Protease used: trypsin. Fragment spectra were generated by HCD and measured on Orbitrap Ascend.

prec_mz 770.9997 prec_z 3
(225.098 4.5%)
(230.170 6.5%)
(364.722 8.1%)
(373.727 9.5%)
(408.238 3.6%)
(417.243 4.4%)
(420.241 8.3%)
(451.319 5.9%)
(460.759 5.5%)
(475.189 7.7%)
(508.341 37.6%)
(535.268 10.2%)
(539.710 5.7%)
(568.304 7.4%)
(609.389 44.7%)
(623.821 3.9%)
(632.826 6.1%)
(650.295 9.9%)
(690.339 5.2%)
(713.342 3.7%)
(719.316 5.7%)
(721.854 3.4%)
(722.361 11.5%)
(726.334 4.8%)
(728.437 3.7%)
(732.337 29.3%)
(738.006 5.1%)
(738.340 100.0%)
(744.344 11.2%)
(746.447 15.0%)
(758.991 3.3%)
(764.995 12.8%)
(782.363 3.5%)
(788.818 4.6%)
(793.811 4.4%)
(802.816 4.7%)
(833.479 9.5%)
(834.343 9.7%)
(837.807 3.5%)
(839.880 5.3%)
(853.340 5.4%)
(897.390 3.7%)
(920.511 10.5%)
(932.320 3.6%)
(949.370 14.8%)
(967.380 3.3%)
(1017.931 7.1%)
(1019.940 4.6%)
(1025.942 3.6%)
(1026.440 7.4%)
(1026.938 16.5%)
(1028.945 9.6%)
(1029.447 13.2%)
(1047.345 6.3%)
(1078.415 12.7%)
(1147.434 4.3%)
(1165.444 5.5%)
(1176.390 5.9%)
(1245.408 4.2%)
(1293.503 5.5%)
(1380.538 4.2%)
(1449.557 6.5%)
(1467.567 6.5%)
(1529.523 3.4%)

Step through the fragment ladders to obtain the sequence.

Given a precursor m/z of 770.9997 and a charge of 3+, the neutral mass equals 2309.977 Da.

With water plus a proton (19.018) as the starting point, the y ladder from the C-terminus reads:
y1 451.319: +432.301 = K(+304.21)
y2 508.341: +57.022 = G
y3 609.389: +101.048 = T
y4 746.447: +137.058 = H
y5 833.479: +87.032 = S
y6 920.511: +87.032 = S
Beyond the last y ion, up to the whole peptide (MH+): 1390.47 = a stretch that the mass alone does not identify

b ladder (N-terminus first), start = proton (1.007):
b1 420.241: +419.234 = D with the terminal +304.21
b2 535.268: +115.027 = D
b3 650.295: +115.027 = D
b ion 932.320: +282.025 = a stretch that the mass alone does not identify
b ion 1047.345: +115.025 = D
b ion 1176.390: +129.045 = E

b 1176.390 plus y 920.511 differs from the neutral mass plus two protons by 215.09 = a gap, perhaps N + T, or Q + S

Together the steps give (+304.21)-DDD{282.025}DE{215.09}SSHTGK(+304.21), with each open stretch written as its mass.

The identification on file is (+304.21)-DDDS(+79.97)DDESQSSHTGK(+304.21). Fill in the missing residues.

282.025: S(+79.97)D, 282.025 by calculation
215.09: SQ, 215.091 by calculation
Calculated mass 2309.978 Da; observed 2309.977 Da.

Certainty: high, 99%
Peak identities:
225.10,int SH
364.72,y4-H2O++
373.73,y4++
408.24,y5-H2O++
417.24,y5++
420.24,b1
451.32,y1
460.76,y6++
508.34,y2
535.27,b2
568.30,y8++
609.39,y3
623.82,y9-H2O++
632.83,y9++
650.30,b3
690.34,y10++
719.32,b4-H3PO4
728.44,y4-H2O
738.34,prec-H3PO4+++
746.45,y4
765.00,prec-H2O+++
782.36,y12-H3PO4++
802.82,b12-H3PO4++
833.48,y5
834.34,b5-H3PO4
839.88,y13-H3PO4++
853.34,b13-H3PO4++
897.39,y14-H3PO4++
920.51,y6
932.32,b5
949.37,b6-H3PO4
1047.35,b6
1078.42,b7-H3PO4
1165.44,b8-H3PO4
1176.39,b7
1245.41,b8-H2O
1293.50,b9-H3PO4
1380.54,b10-H3PO4
1467.57,b11-H3PO4